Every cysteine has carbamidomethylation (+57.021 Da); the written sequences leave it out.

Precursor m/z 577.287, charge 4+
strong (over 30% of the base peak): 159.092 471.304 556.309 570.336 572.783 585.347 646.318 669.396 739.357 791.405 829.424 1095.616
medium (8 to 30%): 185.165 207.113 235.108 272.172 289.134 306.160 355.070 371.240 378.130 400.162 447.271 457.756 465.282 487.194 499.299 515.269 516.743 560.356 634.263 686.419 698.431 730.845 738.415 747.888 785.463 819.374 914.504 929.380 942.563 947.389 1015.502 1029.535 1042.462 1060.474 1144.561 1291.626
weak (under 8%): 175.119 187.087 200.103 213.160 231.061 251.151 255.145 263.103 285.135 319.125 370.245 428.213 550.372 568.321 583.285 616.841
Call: KLQADLCWFDDESLNPARK
Confidence: 99%
Modifications: only the fixed ones
Calculated monoisotopic mass: 2305.1161 Da
Bonds covered: 12 of 18
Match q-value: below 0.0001
Observed mass: 2305.119 Da
Stretches of unproven order: K1-Q3, A4-D5, P16-K19
Peak annotations: 471.304 y4 | 585.347 y5 | 698.431 y6 | 785.463 y7 | 914.504 y8 | 457.756 y8^2+ | 1029.535 y9 | 515.269 y9^2+ | 1144.561 y10 | 572.783 y10^2+ | 1291.626 y11 | 646.318 y11^2+ | 739.357 y12^2+ | 819.374 y13^2+ | 370.245 b3 | 556.309 b5 | 669.396 b6 | 829.424 b7 | 1015.502 b8 | 568.321 y5-NH3 | 730.845 y12-NH3^2+ | 200.103 int(QA) | 231.061 int(DD) | 235.108 int(FD-CO) | 263.103 int(FD) | 378.130 int(FDD) | 428.213 int(LQAD) | 159.092 immonium W

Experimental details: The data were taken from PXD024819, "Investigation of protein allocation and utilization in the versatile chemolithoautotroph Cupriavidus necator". The sample was obtained from Cupriavidus necator H16. Recorded for this sample: strain: H16 (DSM 428); genome: GCA_000009285.2; material: whole cells; setting: chemostat steady state; medium: minimal medium, ammonium limitation (fructose carbon source); dilution rate: 0.25 per hour. Enzyme: trypsin. The spectra come from Q Exactive HF, and fragmentation was by HCD.